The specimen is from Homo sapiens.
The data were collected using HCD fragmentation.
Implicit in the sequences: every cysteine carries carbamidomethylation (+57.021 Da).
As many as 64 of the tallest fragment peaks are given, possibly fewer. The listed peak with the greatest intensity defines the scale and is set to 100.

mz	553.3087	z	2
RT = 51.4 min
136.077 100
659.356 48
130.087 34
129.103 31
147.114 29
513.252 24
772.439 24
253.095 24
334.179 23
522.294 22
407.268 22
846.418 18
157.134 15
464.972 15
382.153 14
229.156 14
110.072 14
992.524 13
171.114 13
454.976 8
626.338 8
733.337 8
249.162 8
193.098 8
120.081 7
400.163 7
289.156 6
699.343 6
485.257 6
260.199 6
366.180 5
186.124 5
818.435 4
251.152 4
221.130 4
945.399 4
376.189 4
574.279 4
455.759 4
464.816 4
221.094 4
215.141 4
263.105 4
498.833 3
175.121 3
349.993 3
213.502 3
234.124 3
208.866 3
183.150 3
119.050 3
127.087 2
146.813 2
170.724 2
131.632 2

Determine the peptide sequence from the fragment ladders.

With m/z 553.3087 and charge 2+, the precursor has a neutral mass of 1104.603 Da.

y ions read from the C-terminal end; the starting point is water plus a proton (19.018):
y1 147.114: +128.096 = K
y2 260.199: +113.085 = L/I
y3 407.268: +147.069 = F
y4 522.294: +115.026 = D
y5 659.356: +137.062 = H
y6 772.439: +113.083 = L/I
y8 992.524: +220.085 = possibly G + Y (order not shown)
Delta mass, final y ion to intact peptide (MH+): 113.09 = L/I

b ladder (N-terminus first), start = proton (1.007):
b2 171.114: +170.107 = possibly A + V, or G + L/I (order not shown)
b3 334.179: +163.065 = Y
b ion 699.343: +365.164 = residues not identified by this step
b ion 846.418: +147.075 = F
Between the last b ion and the whole peptide (MH+ - H2O): 241.18 = possibly K + L/I (order not shown)

From b 171.114, y 992.524 and the neutral mass: 57.02 = G

The peptide matched here is LGYLHDFLK; its mass is calculated as 1104.597 Da. The masses do not tell L from I, so that choice is not read from the ladders.

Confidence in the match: 99%
Peak identities: 136.077 (Y immonium) | 659.356 (y5) | 130.087 (y1-NH3) | 129.103 (y1-H2O) | 147.114 (y1) | 513.252 (internal LHDF) | 772.439 (y6) | 253.095 (internal HD) | 334.179 (b3) | 522.294 (y4) | 407.268 (y3) | 846.418 (b7) | 110.072 (H immonium) | 992.524 (y8) | 171.114 (b2) | 193.098 (internal GY-CO) | 120.081 (F immonium) | 400.163 (internal HDF) | 699.343 (b6) | 260.199 (y2) | 366.180 (internal LHD) | 251.152 (internal LH) | 376.189 (internal DFL) | 221.094 (internal GY) | 263.105 (internal DF)